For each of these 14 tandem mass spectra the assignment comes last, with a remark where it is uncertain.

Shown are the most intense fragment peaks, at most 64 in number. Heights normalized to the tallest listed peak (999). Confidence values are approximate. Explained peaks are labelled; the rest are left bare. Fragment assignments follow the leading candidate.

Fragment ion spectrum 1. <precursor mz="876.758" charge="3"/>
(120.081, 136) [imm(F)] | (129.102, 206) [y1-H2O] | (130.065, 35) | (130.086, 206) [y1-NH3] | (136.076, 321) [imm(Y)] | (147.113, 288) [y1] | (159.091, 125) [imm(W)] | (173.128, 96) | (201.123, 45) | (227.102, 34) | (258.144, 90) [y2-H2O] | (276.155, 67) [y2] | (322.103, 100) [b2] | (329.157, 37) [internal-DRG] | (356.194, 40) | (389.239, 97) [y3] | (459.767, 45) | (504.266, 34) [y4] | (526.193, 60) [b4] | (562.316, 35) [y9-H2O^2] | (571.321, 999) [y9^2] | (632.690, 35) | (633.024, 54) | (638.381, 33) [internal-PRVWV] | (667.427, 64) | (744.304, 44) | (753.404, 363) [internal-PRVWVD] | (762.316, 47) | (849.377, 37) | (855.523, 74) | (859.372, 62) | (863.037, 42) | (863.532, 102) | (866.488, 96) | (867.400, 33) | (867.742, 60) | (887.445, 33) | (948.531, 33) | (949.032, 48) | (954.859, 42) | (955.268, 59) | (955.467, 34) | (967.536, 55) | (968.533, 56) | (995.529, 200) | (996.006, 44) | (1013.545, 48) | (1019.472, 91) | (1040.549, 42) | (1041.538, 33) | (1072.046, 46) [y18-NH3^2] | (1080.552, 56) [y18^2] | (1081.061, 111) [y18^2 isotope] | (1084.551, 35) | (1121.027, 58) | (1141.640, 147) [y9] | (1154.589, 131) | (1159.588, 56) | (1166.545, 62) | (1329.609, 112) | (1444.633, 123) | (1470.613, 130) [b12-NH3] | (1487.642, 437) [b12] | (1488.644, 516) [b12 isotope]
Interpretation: [Carbamyl]-DYFGLLYEDRGDPRVWVDLEK - unlikely, 35%
Neutral mass: 2627.252 Da

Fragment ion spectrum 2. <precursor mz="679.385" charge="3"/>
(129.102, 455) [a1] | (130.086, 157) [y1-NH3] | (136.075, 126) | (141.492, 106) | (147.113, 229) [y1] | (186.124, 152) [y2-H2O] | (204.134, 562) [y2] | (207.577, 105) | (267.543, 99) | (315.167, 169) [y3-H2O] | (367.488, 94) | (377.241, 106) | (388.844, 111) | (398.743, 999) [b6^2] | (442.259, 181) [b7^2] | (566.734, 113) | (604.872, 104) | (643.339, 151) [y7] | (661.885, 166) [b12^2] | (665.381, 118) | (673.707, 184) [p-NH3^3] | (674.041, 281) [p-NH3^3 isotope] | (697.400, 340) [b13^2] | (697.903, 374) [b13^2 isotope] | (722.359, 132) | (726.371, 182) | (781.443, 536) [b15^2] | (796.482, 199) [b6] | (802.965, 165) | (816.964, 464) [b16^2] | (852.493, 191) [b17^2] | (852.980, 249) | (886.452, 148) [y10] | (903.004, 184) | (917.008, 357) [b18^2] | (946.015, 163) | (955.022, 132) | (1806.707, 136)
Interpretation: [Carbamyl]-LIRRVDSPVAATAPAAAEGK - possible, 60%
Neutral mass: 2035.133 Da

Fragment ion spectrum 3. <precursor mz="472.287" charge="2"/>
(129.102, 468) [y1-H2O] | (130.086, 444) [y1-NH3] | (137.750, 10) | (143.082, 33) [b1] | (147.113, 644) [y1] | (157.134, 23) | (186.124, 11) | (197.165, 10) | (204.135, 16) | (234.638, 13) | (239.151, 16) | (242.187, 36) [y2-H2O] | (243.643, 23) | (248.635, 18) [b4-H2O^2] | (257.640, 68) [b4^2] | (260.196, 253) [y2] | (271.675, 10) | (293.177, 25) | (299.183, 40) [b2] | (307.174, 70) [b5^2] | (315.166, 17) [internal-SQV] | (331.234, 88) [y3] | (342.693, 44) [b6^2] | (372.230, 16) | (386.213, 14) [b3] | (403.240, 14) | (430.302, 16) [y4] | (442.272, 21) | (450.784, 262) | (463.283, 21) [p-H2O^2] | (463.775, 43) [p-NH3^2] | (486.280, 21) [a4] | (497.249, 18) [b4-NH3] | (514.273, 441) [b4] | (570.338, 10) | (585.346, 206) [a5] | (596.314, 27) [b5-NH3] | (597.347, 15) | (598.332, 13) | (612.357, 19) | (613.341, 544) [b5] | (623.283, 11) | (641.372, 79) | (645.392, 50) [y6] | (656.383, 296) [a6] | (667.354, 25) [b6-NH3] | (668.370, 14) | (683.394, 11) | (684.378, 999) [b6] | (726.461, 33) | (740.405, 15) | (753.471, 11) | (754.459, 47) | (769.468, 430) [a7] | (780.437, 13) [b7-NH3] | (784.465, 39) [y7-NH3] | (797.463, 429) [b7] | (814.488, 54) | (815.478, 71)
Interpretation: [Carbamyl]-VRSQVALK - probable, 90%
Chemical formula: C40H74N14O12; Share of listed intensity explained: 87%; Neutral mass: 942.559 Da

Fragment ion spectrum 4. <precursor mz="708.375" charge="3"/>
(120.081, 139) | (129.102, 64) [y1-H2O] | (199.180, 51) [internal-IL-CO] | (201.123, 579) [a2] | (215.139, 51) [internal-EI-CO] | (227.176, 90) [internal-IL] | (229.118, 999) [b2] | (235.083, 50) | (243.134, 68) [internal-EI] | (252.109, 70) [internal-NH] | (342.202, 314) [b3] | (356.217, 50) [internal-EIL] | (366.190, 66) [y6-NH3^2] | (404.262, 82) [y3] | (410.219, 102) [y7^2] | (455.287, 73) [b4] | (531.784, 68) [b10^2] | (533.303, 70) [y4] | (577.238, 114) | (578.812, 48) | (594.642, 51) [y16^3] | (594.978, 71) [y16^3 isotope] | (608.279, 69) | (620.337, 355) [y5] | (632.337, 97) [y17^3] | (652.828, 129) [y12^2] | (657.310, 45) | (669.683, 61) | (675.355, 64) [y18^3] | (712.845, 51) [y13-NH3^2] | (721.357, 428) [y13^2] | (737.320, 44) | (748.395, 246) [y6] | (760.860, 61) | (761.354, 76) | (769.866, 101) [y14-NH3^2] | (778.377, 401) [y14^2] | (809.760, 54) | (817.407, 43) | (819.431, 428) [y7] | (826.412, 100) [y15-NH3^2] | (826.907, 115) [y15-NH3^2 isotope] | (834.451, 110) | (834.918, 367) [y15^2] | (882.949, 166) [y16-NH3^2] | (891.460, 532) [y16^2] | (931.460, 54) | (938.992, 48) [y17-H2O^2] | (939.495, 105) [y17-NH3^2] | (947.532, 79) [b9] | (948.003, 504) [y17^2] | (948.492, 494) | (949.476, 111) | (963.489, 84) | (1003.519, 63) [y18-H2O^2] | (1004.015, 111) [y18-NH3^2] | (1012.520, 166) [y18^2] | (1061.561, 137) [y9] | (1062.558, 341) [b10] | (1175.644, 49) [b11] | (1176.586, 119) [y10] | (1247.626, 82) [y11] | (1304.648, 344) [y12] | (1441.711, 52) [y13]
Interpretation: VEILLNHGADIEAQSERTK - confident, 99%
Chemical formula: C90H151N27O32; Share of listed intensity explained: 84%; Neutral mass: 2122.103 Da; Peptide ends: one end was not made by the enzyme

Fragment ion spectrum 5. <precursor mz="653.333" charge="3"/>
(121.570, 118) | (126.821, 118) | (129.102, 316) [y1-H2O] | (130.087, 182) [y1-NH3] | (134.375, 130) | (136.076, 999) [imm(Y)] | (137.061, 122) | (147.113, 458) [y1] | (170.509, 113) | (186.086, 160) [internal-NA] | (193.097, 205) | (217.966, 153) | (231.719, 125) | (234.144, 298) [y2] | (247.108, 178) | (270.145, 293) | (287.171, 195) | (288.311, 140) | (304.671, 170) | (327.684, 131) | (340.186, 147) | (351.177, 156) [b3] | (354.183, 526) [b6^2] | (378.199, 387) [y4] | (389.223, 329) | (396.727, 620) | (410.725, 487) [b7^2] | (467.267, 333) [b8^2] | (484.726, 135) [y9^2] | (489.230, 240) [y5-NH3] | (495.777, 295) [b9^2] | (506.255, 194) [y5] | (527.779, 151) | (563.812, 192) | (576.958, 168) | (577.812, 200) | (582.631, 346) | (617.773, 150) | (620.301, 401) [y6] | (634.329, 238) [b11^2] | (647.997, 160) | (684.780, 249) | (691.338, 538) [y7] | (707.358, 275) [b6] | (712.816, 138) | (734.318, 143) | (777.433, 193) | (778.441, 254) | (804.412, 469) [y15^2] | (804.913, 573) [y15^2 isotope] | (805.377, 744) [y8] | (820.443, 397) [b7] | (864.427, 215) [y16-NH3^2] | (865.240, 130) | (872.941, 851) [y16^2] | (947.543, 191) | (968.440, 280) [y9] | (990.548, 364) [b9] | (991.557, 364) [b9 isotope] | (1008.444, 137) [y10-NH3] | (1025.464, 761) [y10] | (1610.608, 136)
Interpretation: [Carbamyl]-AVHARELLGYNANQGSSK - probable, 85%
Chemical formula: C82H132N28O28; Share of listed intensity explained: 66%; Neutral mass: 1956.977 Da

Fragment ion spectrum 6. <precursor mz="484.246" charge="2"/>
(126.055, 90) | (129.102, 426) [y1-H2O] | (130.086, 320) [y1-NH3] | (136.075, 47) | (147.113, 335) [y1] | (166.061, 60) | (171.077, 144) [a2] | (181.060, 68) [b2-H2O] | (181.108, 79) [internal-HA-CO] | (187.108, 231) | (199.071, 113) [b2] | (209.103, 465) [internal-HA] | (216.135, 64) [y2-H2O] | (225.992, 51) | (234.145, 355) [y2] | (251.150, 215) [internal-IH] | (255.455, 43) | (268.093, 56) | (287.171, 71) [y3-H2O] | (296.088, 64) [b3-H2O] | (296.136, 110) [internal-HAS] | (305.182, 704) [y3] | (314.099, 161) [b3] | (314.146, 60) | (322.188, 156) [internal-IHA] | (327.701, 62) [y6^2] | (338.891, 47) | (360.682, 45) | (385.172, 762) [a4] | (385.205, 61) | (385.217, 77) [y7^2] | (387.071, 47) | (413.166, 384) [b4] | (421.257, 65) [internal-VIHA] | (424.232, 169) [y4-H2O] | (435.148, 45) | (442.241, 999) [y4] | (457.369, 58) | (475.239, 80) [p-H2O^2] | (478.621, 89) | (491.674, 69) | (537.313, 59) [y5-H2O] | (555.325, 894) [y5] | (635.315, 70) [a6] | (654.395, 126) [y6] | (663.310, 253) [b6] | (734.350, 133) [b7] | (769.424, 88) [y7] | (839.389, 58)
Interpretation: [Glu->pyro-Glu]-ESDVIHASK - likely, 75%
Neutral mass: 966.477 Da

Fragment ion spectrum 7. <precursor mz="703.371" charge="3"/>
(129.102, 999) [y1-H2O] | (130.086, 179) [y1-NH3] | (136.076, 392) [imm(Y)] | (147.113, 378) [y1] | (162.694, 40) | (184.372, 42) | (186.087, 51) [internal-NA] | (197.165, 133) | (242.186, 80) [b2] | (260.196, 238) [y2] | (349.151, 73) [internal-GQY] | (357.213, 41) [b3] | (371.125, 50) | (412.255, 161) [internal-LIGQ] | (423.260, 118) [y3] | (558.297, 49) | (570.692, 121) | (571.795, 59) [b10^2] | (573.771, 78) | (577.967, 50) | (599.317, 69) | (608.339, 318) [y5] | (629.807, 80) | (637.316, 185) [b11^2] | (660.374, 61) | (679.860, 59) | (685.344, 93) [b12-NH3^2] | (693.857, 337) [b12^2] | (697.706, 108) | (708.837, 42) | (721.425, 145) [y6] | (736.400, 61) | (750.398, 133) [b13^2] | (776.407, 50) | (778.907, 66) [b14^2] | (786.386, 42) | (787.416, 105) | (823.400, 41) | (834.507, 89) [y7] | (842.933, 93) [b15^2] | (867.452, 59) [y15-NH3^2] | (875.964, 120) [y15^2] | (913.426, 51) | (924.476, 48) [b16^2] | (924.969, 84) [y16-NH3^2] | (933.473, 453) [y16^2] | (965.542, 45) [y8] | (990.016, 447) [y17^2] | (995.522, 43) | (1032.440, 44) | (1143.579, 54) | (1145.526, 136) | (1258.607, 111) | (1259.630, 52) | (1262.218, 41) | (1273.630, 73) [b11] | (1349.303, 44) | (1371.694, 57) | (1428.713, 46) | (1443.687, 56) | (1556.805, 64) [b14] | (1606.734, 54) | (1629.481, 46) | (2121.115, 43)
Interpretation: KLDSLERDNAMLIGQYIK with an M+1 precursor - probable, 90%
Chemical formula: C92H155N25O29S; Share of listed intensity explained: 72%; Neutral mass: 2107.091 Da (M+1 peak)

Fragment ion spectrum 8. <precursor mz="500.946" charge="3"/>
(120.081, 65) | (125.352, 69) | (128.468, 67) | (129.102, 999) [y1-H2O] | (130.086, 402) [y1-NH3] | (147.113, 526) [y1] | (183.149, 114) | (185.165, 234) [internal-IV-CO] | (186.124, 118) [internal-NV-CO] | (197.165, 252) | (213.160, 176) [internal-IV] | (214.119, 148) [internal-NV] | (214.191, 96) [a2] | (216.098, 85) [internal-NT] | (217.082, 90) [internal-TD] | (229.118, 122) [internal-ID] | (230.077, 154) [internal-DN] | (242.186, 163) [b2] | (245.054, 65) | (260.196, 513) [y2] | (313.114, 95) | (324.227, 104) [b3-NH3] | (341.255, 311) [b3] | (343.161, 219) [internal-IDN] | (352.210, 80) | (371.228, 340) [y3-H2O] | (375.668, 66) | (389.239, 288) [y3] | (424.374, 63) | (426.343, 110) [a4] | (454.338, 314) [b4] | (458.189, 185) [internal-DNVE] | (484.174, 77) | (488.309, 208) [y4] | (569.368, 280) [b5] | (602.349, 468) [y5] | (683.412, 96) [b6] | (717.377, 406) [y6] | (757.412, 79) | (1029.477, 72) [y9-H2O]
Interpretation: KIVIDNTDNVEIK - confident, 99%
Chemical formula: C65H113N17O23; Share of listed intensity explained: 87%; Neutral mass: 1499.816 Da; Peptide ends: one end was not made by the enzyme

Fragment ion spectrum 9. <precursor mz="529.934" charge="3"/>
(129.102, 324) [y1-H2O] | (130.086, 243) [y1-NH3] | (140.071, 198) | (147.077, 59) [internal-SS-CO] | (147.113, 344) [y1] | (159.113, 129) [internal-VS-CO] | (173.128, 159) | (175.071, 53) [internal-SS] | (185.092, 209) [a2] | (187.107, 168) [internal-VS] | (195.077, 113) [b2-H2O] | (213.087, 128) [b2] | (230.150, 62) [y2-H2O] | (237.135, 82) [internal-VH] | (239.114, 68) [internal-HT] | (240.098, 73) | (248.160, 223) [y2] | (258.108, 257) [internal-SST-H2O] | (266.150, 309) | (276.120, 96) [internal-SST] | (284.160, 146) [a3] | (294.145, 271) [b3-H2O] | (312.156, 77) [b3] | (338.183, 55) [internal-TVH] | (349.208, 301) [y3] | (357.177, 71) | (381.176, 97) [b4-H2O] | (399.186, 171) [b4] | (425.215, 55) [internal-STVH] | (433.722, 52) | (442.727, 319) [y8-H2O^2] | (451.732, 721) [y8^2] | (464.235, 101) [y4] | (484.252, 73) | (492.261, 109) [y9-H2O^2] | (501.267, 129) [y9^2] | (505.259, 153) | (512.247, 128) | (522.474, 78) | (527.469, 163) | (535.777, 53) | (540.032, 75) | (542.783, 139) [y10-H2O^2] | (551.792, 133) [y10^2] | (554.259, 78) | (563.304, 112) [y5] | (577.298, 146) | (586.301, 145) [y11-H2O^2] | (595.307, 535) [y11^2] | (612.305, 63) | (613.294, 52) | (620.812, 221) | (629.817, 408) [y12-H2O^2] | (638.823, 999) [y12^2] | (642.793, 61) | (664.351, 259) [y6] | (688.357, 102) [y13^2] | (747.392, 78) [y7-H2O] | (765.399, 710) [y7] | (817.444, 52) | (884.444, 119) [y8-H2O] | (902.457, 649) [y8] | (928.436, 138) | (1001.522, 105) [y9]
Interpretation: [Glu->pyro-Glu]-ETVSSTVHTTVDTTK - likely, 75%
Neutral mass: 1586.780 Da

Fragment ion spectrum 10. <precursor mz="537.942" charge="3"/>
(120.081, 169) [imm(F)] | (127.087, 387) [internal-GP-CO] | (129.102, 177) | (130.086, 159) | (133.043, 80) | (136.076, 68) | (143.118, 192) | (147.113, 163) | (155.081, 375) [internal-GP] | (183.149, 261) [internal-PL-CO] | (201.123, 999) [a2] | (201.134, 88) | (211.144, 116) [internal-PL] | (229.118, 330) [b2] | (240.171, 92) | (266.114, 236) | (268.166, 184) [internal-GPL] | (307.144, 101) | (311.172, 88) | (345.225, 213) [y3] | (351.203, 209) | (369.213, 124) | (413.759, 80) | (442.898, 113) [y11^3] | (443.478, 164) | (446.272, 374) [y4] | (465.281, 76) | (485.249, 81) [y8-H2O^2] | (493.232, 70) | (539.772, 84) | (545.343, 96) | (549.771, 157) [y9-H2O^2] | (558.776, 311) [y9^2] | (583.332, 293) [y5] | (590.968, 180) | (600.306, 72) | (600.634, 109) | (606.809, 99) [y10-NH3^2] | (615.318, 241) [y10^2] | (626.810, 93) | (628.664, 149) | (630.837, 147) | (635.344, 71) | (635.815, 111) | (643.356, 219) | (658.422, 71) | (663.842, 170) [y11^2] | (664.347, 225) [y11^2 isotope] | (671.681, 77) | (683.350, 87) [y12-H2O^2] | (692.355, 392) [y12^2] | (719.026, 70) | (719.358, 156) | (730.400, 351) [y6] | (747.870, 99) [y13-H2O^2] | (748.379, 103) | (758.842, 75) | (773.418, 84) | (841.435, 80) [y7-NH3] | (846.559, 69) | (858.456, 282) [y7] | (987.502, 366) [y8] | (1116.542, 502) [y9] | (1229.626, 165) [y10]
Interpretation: VEGPLEEQFHTGRL - confident, 99%
Chemical formula: C71H110N20O23; Share of listed intensity explained: 64%; Neutral mass: 1610.804 Da; Peptide ends: one end was not made by the enzyme

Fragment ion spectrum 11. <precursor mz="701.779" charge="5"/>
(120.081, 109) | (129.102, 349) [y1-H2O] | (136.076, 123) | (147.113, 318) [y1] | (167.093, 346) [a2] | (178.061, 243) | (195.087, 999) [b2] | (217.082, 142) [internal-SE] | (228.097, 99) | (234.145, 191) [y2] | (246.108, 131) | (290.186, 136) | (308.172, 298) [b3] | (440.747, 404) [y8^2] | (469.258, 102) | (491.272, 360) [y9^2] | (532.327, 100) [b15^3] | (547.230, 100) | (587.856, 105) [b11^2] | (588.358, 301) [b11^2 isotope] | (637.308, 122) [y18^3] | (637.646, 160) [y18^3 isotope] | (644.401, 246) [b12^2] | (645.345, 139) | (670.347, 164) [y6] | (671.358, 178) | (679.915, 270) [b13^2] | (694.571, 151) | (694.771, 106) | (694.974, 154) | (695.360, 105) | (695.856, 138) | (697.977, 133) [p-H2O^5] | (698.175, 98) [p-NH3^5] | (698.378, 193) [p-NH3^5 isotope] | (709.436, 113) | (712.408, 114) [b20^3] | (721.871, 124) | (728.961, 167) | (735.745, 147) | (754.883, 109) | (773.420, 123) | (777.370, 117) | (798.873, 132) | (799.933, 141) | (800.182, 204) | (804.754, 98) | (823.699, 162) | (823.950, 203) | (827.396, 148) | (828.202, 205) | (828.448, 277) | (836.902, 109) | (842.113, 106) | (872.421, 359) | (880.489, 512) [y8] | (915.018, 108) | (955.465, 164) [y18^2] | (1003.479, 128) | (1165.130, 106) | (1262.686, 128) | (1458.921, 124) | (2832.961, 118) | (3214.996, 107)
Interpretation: GHLGVVRTLLQLAVHPSLQDSEGDTPLHDAISK with an M+1 precursor - probable, 90%
Chemical formula: C153H251N45O49; Share of listed intensity explained: 51%; Neutral mass: 3503.859 Da (M+1 peak)

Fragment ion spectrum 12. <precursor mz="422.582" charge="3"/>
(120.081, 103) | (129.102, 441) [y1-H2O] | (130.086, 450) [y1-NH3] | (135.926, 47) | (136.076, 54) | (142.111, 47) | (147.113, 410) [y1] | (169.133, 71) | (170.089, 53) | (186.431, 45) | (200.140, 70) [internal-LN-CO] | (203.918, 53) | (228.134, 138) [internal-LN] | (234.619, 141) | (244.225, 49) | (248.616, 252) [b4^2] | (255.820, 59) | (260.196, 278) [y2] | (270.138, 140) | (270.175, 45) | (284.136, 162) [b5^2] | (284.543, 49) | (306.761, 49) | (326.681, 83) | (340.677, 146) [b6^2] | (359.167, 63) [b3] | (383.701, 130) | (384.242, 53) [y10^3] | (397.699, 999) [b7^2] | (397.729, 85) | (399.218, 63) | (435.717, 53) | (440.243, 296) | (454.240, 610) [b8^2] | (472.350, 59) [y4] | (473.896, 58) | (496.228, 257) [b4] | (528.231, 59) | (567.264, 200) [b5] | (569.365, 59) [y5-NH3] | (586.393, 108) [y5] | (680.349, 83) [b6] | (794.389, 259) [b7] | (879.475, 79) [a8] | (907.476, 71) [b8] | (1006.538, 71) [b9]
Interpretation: DSRHALNLVLK - confident, 99%
Chemical formula: C55H96N18O16; Share of listed intensity explained: 74%; Neutral mass: 1264.724 Da

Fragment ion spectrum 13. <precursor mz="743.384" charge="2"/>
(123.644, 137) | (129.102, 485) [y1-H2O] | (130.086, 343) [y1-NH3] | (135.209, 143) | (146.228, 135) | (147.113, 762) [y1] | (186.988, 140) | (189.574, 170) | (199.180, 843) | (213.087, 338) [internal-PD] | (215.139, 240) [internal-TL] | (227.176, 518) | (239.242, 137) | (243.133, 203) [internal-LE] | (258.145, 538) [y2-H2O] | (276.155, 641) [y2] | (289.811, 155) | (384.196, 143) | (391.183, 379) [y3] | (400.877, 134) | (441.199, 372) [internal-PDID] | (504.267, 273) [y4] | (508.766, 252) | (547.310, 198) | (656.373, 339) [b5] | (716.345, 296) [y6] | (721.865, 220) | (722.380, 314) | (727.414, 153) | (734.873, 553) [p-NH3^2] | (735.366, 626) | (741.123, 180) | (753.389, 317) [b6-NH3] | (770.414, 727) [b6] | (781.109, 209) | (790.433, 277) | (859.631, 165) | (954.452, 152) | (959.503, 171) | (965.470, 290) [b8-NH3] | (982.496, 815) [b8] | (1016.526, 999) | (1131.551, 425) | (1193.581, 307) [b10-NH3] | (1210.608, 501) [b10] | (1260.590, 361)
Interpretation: [Carbamyl]-RTLELNPDIDEK - possible, 50%
Neutral mass: 1484.753 Da

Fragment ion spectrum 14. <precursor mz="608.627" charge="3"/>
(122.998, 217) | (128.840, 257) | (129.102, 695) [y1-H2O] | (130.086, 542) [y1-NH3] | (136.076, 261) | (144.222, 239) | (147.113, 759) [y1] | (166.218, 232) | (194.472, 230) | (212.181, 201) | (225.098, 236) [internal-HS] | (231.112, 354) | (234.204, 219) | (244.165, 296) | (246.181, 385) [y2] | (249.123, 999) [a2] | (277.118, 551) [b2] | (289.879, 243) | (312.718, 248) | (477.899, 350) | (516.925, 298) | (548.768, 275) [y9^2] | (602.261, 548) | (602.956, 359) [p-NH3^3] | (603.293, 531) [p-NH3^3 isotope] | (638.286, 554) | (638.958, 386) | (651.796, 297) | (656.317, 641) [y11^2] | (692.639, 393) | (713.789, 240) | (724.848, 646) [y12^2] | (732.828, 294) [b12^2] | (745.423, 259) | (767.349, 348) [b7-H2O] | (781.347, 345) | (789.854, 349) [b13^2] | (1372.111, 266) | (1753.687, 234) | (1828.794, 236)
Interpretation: EFVHSQGLDH[Carbamidomethyl]EQNVK - possible, 50%; alternatively EFVHSQGLDHE[Carbamidomethyl]QNVK - unlikely, 10%; alternatively EFVHSQGLD[Carbamidomethyl]HEQNVK - unlikely, 10%
Same sequence; the site is what is uncertain.
Neutral mass: 1822.859 Da

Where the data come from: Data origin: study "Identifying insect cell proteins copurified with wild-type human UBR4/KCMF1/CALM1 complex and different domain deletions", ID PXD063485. The material is from Trichoplusia ni. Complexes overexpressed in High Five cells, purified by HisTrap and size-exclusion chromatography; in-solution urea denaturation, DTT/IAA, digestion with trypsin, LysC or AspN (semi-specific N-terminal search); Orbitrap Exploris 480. Sample conditions: strain: High Five cells; material: purified recombinant human UBR4/KCMF1/CALM1 complex with copurified insect proteins; extract: HisTrap affinity and size-exclusion purification. Enzyme: trypsin. The instrument was Orbitrap Exploris 480, and the fragmentation method was HCD.